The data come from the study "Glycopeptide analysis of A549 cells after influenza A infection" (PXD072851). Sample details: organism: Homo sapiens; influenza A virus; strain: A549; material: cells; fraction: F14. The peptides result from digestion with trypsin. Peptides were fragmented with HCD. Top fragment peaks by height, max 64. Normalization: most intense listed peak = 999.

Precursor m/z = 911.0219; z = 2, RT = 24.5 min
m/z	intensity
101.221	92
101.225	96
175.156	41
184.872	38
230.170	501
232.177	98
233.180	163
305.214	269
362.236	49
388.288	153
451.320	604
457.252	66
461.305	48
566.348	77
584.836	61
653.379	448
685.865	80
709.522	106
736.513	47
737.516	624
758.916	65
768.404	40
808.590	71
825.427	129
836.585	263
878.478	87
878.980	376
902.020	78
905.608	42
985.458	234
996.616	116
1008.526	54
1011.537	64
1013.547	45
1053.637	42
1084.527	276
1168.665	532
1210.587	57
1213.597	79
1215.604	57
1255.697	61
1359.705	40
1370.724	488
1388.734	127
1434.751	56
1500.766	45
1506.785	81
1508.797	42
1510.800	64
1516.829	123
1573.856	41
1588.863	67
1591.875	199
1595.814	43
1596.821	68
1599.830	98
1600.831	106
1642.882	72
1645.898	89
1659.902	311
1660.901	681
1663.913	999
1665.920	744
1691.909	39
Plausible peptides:
1. [TMTpro]-K[TMTpro]VC[Carbamidomethyl]GDSDK[TMTpro] (prob. 99%)
Mass error: +0.5 ppm
Matched intensity: 42%
Bond coverage: 7 of 7
Protein match: T-complex protein 1 subunit zeta (CCT6A, P40227)
Residues: 280-287
Order taken from the database: none
Peak labels:
305.214	tag ion
451.320	y1
566.348	y2
584.836	b5 2+
653.379	y3
685.865	b7 2+
709.522	a1
737.516	b1
768.404	y4
808.590	a2
825.427	y5
836.585	b2
902.020	p-H2O 2+
985.458	y6
996.616	b3
1053.637	b4
1084.527	y7
1168.665	b5
1255.697	b6
1370.724	b7